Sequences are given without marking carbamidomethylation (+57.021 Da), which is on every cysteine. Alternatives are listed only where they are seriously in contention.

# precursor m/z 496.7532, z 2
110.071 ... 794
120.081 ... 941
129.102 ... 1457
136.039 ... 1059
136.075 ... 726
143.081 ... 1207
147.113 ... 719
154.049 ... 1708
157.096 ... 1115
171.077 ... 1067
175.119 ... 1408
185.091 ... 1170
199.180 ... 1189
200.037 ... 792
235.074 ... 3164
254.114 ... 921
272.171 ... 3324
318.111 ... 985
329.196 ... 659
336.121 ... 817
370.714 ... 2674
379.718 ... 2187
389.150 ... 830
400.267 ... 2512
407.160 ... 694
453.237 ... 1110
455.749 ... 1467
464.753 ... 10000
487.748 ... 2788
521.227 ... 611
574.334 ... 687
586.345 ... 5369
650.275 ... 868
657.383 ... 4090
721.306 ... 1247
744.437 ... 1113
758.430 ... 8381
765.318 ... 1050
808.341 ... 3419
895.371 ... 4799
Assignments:
171.077: b2-CH4SO
175.119: y1
235.074: b2
272.171: y2
318.111: b3-H2O
329.196: y5^2
336.121: b3
370.714: y6-H2O^2
379.718: y6^2
389.150: b4-H2O
400.267: y3
407.160: b4
453.237: y7^2
464.753: p-CH4SO^2
487.748: p-H2O^2
586.345: y4
657.383: y5
758.430: y6
ID: SM(ox)TAWKPR
Conf.: high
Molecular formula: C43H69N13O12S
Calculated mass: 991.4909 Da
Share of listed intensity explained: 64%
Measured neutral mass: 991.492 Da

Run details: Setup: Orbitrap Fusion ETD, HCD. The sample consists of synthetic peptides.